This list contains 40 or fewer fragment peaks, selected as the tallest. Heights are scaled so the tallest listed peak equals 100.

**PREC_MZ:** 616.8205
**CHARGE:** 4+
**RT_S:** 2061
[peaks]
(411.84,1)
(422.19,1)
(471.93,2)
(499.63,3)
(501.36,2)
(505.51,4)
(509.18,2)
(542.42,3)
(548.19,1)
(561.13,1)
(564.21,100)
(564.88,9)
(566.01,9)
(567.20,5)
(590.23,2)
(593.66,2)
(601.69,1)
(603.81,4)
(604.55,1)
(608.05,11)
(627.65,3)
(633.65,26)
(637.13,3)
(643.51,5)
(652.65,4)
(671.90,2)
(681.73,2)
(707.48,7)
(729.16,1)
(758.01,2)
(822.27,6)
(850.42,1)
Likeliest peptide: [TMT6plex]-DGNK[TMT6plex]VDVVGATQGQAGSC[Carbamidomethyl]SR (99%)
Modified residues: a TMT 6/10/11-plex tag on the N-terminus, a TMT 6/10/11-plex tag on K4 and carbamidomethylation on C18
Elemental formula: C94[13C]8H172N30[15N]2O36S
Theoretical neutral mass: 2463.2542 Da
Cleavages seen: 5 of 19
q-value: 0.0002
Protein match: Eukaryotic translation initiation factor 4B (Eif4b, Q8BGD9)
Organism: Mus musculus
Precursor neutral mass: 2463.253 Da
Ions assigned: y5 = 566.01, y6 = 637.13, b8^2 = 643.51, b11^2 = 758.01, y8 = 822.27

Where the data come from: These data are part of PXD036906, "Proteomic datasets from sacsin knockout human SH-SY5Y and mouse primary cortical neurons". Organism: Mus musculus. Digestion protease: trypsin. How were the ions fragmented? By CID. Expect fragment mass errors of up to 0.5 m/z.